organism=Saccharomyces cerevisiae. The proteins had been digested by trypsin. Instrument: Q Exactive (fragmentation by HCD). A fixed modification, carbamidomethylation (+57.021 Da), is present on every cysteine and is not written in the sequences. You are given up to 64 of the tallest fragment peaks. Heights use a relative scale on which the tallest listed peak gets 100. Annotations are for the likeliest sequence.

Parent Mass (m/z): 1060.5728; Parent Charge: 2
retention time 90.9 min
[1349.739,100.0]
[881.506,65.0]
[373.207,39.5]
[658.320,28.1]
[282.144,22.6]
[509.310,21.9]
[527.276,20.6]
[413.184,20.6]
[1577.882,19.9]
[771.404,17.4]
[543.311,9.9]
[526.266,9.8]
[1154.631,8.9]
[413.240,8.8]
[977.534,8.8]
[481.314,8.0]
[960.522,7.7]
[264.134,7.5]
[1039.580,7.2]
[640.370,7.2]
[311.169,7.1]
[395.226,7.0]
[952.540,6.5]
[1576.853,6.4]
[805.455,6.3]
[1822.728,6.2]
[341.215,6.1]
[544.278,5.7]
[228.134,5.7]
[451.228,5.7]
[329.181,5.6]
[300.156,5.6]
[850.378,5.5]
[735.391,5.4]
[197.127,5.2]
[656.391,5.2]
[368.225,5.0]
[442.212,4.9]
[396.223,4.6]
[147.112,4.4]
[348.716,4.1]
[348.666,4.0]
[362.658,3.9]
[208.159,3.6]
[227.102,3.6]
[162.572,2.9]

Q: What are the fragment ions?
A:
y1 +K: 147.112
y3 +PE: 373.207
y5 +GL: 543.311
y6 +L: 656.391
y9 +PGA: 881.506
y10 +A: 952.540
y11 +S: 1039.580
y14 +PVN: 1349.739
y16 +NI: 1576.853
b5: 544.278
b6 +N: 658.320
b7 +I: 771.404
b4-H2O: 413.184
b5-H2O: 526.266
internal PV: 197.127
internal PE: 227.102
internal IN: 228.134
internal PTT-H2O: 282.144
internal PTT: 300.156
internal PVN: 311.169
internal TIN: 329.181
internal INI: 341.215
internal PGALG: 396.223
internal PTTI: 413.240
internal PTTIN: 527.276

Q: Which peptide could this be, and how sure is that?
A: MPTTINIPVNSAPGALGLPEK
Est. probability: 99%

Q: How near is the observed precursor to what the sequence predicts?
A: Calc. m/z 1060.5746, error -1.7 ppm.

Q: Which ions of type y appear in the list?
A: y1, y3, y5, y6, y9, y10, y11, y14 and y16.

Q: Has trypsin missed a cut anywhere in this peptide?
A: Count: 0.